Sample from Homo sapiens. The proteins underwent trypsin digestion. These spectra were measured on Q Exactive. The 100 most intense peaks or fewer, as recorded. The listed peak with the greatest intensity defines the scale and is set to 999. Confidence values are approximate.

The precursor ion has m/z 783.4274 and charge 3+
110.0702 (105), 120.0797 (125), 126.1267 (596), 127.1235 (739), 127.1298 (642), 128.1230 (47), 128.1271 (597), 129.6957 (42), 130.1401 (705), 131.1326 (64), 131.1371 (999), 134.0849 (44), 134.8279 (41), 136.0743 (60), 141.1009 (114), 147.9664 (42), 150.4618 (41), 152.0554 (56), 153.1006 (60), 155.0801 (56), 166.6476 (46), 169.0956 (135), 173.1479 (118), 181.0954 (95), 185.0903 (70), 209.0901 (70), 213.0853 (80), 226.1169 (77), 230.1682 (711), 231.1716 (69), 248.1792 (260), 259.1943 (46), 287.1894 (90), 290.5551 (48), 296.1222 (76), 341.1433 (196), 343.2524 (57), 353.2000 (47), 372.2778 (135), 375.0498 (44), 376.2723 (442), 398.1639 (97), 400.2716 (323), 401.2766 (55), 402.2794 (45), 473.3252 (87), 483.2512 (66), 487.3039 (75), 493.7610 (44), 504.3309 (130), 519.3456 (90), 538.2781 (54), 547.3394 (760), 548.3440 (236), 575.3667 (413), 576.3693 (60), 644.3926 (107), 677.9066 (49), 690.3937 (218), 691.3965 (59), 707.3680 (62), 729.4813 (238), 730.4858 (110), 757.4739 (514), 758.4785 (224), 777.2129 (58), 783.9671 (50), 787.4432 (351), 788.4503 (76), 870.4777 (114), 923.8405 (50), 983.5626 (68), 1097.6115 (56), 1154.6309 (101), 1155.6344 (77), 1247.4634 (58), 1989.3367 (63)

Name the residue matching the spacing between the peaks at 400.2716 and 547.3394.
A difference of 147.0678 is observed; it matches phenylalanine (F), residue mass 147.0684.

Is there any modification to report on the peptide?
Yes, a TMT 6/10/11-plex tag on the N-terminus, phosphorylation on T13 and a TMT 6/10/11-plex tag on K18.

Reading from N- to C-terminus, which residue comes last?
K, that is, lysine.

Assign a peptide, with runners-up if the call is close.
[+229.1629]-GIFPLPAGDGLLT[+79.9663]PDAQK[+229.1629] (secure)

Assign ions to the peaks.
120.0797 -> imm. F | 126.1267 -> tag reporter | 127.1235 -> tag reporter | 127.1298 -> tag reporter | 128.1230 -> tag reporter | 128.1271 -> tag reporter | 130.1401 -> tag reporter | 131.1326 -> tag reporter | 131.1371 -> tag reporter | 141.1009 -> internal PA-CO | 169.0956 -> internal PA | 185.0903 -> internal PD-CO | 213.0853 -> internal PD | 226.1169 -> internal PAG | 230.1682 -> tag ion | 231.1716 -> tag ion M+1 | 259.1943 -> a1 | 287.1894 -> b1 | 341.1433 -> internal PAGD | 372.2778 -> a2 | 376.2723 -> y1 | 398.1639 -> internal PAGDG | 400.2716 -> b2 | 401.2766 -> b2 M+1 | 487.3039 -> y2-NH3 | 504.3309 -> y2 | 519.3456 -> a3 | 547.3394 -> b3 | 548.3440 -> b3 M+1 | 575.3667 -> y3 | 576.3693 -> y3 M+1 | 644.3926 -> b4 | 690.3937 -> y4 | 691.3965 -> y4 M+1 | 729.4813 -> a5 | 730.4858 -> a5 M+1 | 757.4739 -> b5 | 758.4785 -> b5 M+1 | 787.4432 -> y5 | 788.4503 -> y5 M+1 | 870.4777 -> y6-H3PO4 | 983.5626 -> y7-H3PO4 | 1097.6115 -> b9 | 1154.6309 -> b10 | 1155.6344 -> b10 M+1

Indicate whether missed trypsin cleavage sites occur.
Zero.

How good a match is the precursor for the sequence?
Compared with the calculated m/z (783.4271), the error amounts to +0.4 ppm.

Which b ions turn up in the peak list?
b1, b2, b3, b4, b5, b9 and b10.